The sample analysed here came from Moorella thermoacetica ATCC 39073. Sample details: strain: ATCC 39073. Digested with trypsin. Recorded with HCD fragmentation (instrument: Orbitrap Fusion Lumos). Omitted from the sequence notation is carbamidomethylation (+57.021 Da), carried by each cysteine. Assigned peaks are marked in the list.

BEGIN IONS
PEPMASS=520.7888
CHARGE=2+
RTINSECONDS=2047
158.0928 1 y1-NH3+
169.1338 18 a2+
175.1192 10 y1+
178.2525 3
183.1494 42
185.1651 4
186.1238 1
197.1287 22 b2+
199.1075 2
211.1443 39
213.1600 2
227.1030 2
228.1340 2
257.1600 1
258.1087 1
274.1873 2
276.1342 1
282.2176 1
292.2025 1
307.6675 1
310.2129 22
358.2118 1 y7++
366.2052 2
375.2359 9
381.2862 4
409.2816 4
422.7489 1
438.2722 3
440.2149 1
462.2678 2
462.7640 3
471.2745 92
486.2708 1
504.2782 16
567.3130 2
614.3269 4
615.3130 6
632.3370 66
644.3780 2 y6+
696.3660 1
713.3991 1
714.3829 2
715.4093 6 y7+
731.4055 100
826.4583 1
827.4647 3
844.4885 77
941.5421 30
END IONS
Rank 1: VPEAGEVLAR
Certainty: 90%
Modifications: none
Formula: C45H77N13O15
Mass error: -3.0 ppm
Intensity explained: 10%
Backbone bonds with an ion: 4 of 9
Observed mass: 1039.563 Da
Order not fixed by the main ion series: V1-P2, G5-A9
Probably mixed in: VPLVQETVR, charge 2, m/z 520.81; its peaks: y2+ 274.1873, b3+ 310.2129, y3+ 375.2359, b4+ 409.2816, y4+ 504.2782, y5+ 632.3370, y6+ 731.4055, y7+ 844.4885, y8+ 941.5421